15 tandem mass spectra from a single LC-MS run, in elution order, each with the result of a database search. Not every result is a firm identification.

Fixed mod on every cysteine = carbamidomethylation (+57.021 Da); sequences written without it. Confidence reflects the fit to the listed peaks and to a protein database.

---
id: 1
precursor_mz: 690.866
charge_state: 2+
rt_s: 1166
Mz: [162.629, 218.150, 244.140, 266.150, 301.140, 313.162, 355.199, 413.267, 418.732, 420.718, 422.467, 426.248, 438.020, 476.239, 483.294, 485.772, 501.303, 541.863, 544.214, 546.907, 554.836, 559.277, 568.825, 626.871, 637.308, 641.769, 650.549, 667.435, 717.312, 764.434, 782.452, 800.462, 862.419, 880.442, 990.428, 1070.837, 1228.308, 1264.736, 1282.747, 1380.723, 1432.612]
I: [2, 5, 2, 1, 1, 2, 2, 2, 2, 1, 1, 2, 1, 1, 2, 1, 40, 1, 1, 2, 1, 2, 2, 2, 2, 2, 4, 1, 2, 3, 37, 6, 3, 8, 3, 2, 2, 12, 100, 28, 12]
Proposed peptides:
  RSS[Phospho]IIKDPSVAK (95%)
  RS[Phospho]SIIKDPSVAK (5%)
Calculated monoisotopic mass: 1379.7174 Da
Backbone bonds with an ion: 4 of 11
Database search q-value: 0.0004
Identified fragments (first sequence): 218.150 (y(2)), 244.140 (b(2)), 313.162 (b(3)-H3PO4), 355.199 (int PSVA), 426.248 (b(4)-H3PO4), 483.294 (y(5)-H2O), 501.303 (y(5)), 568.825 (b(11)-H3PO4²⁺), 637.308 (b(5)), 782.452 (b(7)-H3PO4), 862.419 (b(7)-H2O), 1380.723 (precursor)

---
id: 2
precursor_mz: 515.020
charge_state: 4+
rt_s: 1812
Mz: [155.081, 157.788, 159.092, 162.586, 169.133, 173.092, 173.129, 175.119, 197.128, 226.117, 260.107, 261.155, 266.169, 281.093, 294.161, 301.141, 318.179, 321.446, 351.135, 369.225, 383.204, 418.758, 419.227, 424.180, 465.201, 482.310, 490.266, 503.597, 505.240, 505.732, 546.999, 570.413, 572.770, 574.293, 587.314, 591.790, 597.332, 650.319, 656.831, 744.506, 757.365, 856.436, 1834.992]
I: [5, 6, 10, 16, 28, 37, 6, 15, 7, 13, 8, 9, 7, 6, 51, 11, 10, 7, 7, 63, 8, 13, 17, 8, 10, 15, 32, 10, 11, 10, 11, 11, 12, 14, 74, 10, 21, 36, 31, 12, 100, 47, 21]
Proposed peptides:
  AKPVWYAGRDPASAPATGNK (90%)
Calculated monoisotopic mass: 2056.0490 Da
Backbone bonds with an ion: 6 of 19
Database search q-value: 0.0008
From protein: 2-oxoglutarate dehydrogenase complex component E1 (LOC113107331, A0A6P6PWX8)
Identified fragments: 159.092 (imm W), 261.155 (y(2)), 294.161 (y(6)²⁺), 318.179 (y(3)), 419.227 (y(4)), 490.266 (y(5)), 587.314 (y(6)), 656.831 (b(12)²⁺), 856.436 (b(8)-NH3)

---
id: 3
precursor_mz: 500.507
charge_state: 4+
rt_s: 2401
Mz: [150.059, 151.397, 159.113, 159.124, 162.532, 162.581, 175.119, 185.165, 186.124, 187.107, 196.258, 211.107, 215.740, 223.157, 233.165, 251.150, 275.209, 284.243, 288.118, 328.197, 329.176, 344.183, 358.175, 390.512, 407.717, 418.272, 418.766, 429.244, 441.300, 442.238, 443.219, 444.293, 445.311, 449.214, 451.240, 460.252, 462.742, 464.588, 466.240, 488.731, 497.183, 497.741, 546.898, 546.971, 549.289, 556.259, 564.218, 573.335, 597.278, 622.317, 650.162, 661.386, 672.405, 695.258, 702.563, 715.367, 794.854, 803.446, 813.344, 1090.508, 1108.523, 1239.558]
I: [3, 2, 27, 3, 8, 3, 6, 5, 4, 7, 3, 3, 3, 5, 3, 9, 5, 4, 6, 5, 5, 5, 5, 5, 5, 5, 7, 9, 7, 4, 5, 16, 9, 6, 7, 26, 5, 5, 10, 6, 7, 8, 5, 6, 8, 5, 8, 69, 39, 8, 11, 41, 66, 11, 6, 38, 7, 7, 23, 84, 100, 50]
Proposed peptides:
  HLNLEYHSNMVSEAVKK (90%)
Calculated monoisotopic mass: 1997.9993 Da
Backbone bonds with an ion: 8 of 16
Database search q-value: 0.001
From protein: Isocitrate dehydrogenase [NAD] subunit, mitochondrial (LOC113038769, A0A6P6J0R3)
Identified fragments: 223.157 (y(4)²⁺), 251.150 (b(2)), 275.209 (y(2)), 288.118 (int SEA), 445.311 (y(4)), 466.240 (y(16)⁴⁺), 488.731 (b(8)-H2O²⁺), 497.741 (b(8)²⁺), 661.386 (y(6)), 1090.508 (b(9)-H2O), 1108.523 (b(9)), 1239.558 (b(10))

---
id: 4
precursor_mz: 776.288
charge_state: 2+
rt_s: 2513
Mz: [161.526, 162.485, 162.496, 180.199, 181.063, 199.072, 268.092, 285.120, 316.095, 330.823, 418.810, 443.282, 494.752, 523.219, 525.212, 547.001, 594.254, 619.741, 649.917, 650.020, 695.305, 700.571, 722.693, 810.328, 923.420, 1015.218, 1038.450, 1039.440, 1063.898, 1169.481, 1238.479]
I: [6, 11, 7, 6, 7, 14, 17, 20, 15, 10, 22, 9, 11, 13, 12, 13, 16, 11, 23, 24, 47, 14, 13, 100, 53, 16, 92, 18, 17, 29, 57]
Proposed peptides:
  SQS[Phospho]MDIDTASCEK (60%)
  S[Phospho]QSMDIDTASCEK (35%)
Identified fragments (first sequence): 199.072 (b(2)-NH3), 285.120 (b(3)-H3PO4), 523.219 (y(4)), 594.254 (y(5)), 695.305 (y(6)), 810.328 (y(7)), 923.420 (y(8)), 1038.450 (y(9)), 1169.481 (y(10)), 1238.479 (y(11)-H3PO4)

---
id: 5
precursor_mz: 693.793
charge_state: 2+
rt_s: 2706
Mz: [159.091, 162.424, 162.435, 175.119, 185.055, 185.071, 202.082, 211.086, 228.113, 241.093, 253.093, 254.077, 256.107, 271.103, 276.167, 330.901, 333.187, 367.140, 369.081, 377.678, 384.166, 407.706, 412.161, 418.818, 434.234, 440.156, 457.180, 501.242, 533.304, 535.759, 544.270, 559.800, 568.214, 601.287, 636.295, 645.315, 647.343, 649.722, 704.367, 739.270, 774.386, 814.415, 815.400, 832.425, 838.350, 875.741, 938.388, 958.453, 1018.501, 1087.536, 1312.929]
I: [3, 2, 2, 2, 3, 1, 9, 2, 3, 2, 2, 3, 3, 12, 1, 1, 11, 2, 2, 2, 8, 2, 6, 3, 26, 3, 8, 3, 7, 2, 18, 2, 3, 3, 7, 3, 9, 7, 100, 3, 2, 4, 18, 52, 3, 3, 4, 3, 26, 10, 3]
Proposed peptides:
  SNS[Phospho]WQGNVTGTR (99%)
Calculated monoisotopic mass: 1385.5725 Da
Backbone bonds with an ion: 10 of 11
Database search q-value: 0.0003
Identified fragments: 159.091 (imm W), 175.119 (y(1)), 185.055 (b(2)-NH3), 202.082 (b(2)), 271.103 (b(3)-H3PO4), 276.167 (y(2)), 333.187 (y(3)), 369.081 (b(3)), 407.706 (y(8)-H2O²⁺), 434.234 (y(4)), 457.180 (b(4)-H3PO4), 501.242 (y(9)-NH3²⁺), 533.304 (y(5)), 544.270 (y(10)-H3PO4²⁺), 601.287 (y(11)-H3PO4²⁺), 647.343 (y(6)), 704.367 (y(7)), 814.415 (y(8)-H2O), 815.400 (y(8)-NH3), 832.425 (y(8)), 1018.501 (y(9)), 1087.536 (y(10)-H3PO4)

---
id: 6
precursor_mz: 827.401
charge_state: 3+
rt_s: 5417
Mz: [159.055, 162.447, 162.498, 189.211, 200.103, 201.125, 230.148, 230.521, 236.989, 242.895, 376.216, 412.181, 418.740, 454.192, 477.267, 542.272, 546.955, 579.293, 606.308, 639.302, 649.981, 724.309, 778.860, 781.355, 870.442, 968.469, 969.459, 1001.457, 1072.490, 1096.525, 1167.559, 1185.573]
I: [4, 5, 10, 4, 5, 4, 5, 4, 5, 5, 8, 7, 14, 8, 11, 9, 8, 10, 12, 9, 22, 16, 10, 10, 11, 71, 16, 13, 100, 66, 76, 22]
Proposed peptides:
  LSDLDDRADALQAGASQFETSAAK (90%)
Calculated monoisotopic mass: 2479.1827 Da
Backbone bonds with an ion: 10 of 23
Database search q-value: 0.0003
From protein: Vesicle-associated membrane protein 3 (LOC113110872, A0A6P6QCE3)
Identified fragments: 200.103 (int QA), 201.125 (b(2)), 376.216 (y(4)), 477.267 (y(5)), 606.308 (y(6)), 639.302 (y(13)-H2O²⁺), 968.469 (y(9)), 1001.457 (b(9)), 1072.490 (b(10)), 1096.525 (y(11)), 1167.559 (y(12)), 1185.573 (b(11))

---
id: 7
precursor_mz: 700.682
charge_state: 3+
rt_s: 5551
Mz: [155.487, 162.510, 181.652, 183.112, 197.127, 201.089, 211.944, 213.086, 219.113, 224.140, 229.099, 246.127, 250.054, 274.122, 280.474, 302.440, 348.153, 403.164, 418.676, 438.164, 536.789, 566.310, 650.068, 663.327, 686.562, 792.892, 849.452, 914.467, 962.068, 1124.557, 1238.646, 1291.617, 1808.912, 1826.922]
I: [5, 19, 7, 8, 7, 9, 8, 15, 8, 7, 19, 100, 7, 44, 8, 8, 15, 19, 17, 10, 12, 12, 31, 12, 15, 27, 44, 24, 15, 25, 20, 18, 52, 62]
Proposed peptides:
  CLELFAELAEDKENYKK (90%)
Calculated monoisotopic mass: 2099.0245 Da
Backbone bonds with an ion: 5 of 16
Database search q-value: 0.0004
Identified fragments: 201.089 (int AE), 219.113 (int FA), 246.127 (a(2)), 274.122 (b(2)), 348.153 (int FAE), 403.164 (b(3)), 663.327 (b(5)), 792.892 (y(13)²⁺), 849.452 (y(14)²⁺), 1124.557 (y(9)), 1808.912 (y(15)-H2O), 1826.922 (y(15))

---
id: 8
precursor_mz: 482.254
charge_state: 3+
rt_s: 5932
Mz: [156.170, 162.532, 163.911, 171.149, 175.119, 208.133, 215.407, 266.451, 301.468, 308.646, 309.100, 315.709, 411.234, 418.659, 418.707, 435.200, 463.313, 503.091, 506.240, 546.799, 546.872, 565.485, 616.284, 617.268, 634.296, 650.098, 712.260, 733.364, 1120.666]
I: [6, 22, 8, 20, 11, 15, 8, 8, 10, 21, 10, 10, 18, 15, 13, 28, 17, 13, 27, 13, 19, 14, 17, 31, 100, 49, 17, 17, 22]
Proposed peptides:
  VVEGIDVVQAMER (90%)
Calculated monoisotopic mass: 1443.7392 Da
Backbone bonds with an ion: 5 of 12
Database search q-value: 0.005
From protein: Peptidyl-prolyl cis-trans isomerase (ppia, A7M8X9)
Identified fragments: 171.149 (a(2)), 175.119 (y(1)), 308.646 (y(5)-H2O²⁺), 435.200 (y(3)), 506.240 (y(4)), 616.284 (y(5)-H2O), 617.268 (y(5)-NH3), 634.296 (y(5)), 733.364 (y(6))

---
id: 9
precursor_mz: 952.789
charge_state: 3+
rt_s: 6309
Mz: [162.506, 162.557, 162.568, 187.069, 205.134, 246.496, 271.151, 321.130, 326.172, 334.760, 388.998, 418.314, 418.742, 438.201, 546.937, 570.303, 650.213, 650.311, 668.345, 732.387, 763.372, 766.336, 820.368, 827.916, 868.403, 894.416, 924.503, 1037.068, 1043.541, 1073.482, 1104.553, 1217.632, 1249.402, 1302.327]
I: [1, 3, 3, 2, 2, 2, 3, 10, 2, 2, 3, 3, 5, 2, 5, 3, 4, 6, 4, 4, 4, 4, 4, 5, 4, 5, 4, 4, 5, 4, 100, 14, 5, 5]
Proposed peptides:
  RNS[Phospho]TVQKQESCQIIPLMVESCIR (60%)
  RNST[Phospho]VQKQESCQIIPLMVESCIR (30%)
From protein: SLIT-ROBO Rho GTPase-activating protein 2 (srgap2, A0A6P6KXY1)
Identified fragments (first sequence): 271.151 (b(2)), 668.345 (b(6)-H3PO4), 763.372 (y(6)), 766.336 (b(6)), 820.368 (b(13)²⁺), 827.916 (b(14)-H3PO4²⁺), 868.403 (b(14)-NH3²⁺), 894.416 (b(7)), 924.503 (b(8)-H3PO4), 1104.553 (y(9)), 1217.632 (y(10))

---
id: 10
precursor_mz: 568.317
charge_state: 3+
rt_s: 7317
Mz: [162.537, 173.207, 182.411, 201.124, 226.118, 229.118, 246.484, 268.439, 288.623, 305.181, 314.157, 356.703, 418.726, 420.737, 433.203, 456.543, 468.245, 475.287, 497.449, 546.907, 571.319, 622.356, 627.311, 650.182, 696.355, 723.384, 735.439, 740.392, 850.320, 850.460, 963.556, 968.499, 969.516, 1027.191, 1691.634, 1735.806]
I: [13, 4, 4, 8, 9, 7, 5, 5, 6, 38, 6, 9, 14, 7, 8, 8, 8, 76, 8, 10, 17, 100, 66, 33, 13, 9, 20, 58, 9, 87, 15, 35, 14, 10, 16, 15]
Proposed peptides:
  SGKPQELLDIFGISAK (90%)
Calculated monoisotopic mass: 1701.9301 Da
Backbone bonds with an ion: 7 of 15
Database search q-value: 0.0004
From protein: transketolase (LOC113069162, A0A6P6MN50)
Identified fragments: 201.124 (y(2)-NH3), 226.118 (int PQ), 229.118 (int LD), 305.181 (y(3)), 314.157 (b(6)²⁺), 418.726 (b(8)-NH3²⁺), 468.245 (int PQEL), 475.287 (y(5)), 622.356 (y(6)), 627.311 (b(6)), 696.355 (int PQELLD), 735.439 (y(7)), 740.392 (b(7)), 850.460 (y(8)), 963.556 (y(9)), 968.499 (b(9))

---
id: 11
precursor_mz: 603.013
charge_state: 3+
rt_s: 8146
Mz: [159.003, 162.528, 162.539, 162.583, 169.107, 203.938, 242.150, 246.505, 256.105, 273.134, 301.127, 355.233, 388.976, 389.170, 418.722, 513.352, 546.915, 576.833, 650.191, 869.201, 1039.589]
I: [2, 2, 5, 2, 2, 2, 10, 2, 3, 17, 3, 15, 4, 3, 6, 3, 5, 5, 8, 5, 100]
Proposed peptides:
  NWLQLIPESVNPLKR (90%)
Calculated monoisotopic mass: 1806.0152 Da
Backbone bonds with an ion: 4 of 14
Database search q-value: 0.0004
From protein: Cytoplasmic dynein 1 heavy chain 1 (LOC113098458, A0A6P6PDZ4)
Identified fragments: 242.150 (int LQ), 273.134 (a(2)), 301.127 (b(2)), 355.233 (int LQL), 513.352 (y(4)), 576.833 (y(10)²⁺), 1039.589 (y(9))

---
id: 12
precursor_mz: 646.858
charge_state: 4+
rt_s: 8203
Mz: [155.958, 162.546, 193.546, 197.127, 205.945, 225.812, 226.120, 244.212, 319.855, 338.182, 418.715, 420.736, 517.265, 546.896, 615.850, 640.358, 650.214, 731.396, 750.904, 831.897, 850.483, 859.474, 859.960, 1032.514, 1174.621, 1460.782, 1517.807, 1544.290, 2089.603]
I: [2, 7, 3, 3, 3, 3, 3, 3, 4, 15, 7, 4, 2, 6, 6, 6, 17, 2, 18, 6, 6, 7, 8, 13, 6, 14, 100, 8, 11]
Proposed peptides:
  DKPVTVVQSIGTEIIGNLRPEYR (90%)
Calculated monoisotopic mass: 2583.4021 Da
Backbone bonds with an ion: 5 of 22
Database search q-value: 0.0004
From protein: Hepatocyte cell adhesion molecule (hepacamb, A0A6P6K8J0)
Identified fragments: 197.127 (int PV), 226.120 (b(2)-H2O), 338.182 (y(2)), 615.850 (y(10)²⁺), 859.474 (y(15)²⁺), 1460.782 (y(12)), 1517.807 (y(13))

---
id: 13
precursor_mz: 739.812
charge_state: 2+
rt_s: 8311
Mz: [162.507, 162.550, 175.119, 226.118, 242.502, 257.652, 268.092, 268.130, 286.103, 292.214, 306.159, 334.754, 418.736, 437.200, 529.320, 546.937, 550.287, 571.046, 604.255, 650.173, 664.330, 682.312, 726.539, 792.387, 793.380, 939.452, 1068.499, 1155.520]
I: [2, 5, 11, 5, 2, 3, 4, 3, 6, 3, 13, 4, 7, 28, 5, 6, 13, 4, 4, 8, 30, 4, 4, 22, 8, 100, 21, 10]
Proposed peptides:
  GVS[Phospho]SEFQNLMMR (98%)
Calculated monoisotopic mass: 1477.6095 Da
Backbone bonds with an ion: 9 of 11
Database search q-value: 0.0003
Identified fragments: 175.119 (y(1)), 226.118 (b(3)-H3PO4), 306.159 (y(2)), 437.200 (y(3)), 550.287 (y(4)), 664.330 (y(5)), 792.387 (y(6)), 939.452 (y(7)), 1068.499 (y(8)), 1155.520 (y(9))

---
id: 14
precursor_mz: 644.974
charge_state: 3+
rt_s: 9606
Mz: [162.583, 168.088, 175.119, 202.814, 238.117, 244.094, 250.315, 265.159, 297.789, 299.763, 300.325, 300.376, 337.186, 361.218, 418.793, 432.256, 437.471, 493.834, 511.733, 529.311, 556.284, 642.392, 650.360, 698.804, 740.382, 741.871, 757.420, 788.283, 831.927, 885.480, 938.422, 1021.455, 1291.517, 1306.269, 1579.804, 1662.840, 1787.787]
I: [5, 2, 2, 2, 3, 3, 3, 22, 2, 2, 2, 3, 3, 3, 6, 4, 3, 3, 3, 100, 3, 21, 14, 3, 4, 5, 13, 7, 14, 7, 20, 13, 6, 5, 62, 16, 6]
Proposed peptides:
  KGTLLIDS[Phospho]S[Phospho]TIDPAVSR (25%)
  KGT[Phospho]LLIDS[Phospho]STIDPAVSR (25%)
  KGT[Phospho]LLIDSS[Phospho]TIDPAVSR (15%)
  KGTLLIDS[Phospho]ST[Phospho]IDPAVSR (10%)
Identified fragments (first sequence): 175.119 (y(1)), 265.159 (y(5)²⁺), 361.218 (y(3)), 432.256 (y(4)), 529.311 (y(5)), 757.420 (y(7)), 1787.787 (y(16)-NH3)

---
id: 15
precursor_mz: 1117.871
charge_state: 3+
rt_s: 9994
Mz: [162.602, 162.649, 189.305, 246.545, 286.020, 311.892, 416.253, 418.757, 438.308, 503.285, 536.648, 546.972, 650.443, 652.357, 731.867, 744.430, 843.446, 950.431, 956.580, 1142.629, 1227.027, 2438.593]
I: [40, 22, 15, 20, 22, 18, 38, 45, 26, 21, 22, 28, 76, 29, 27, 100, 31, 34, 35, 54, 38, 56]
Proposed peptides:
  LTALHDPS[Phospho]GSGLLSEES[Phospho]IELGEVLAVASPTAK (10%)
  LTALHDPS[Phospho]GSGLLS[Phospho]EESIELGEVLAVASPTAK (10%)
  LTALHDPS[Phospho]GS[Phospho]GLLSEESIELGEVLAVASPTAK (5%)
  LTALHDPSGS[Phospho]GLLSEES[Phospho]IELGEVLAVASPTAK (5%)
Identified fragments (first sequence): 416.253 (y(4)), 503.285 (y(5)), 744.430 (y(8)), 956.580 (y(10))

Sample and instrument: Sample origin: Carassius carassius. The study asks how protein phosphorylation in the brain and liver of the anoxia-tolerant crucian carp changes during anoxia and reoxygenation. Fish were kept 5 days in normoxia, 5 days in anoxia, or 5 days in anoxia followed by 1 day of reoxygenation, and phosphopeptides were quantified label-free. This deposit holds only brain runs. Protease: trypsin. Measurements were performed with Q Exactive as the instrument.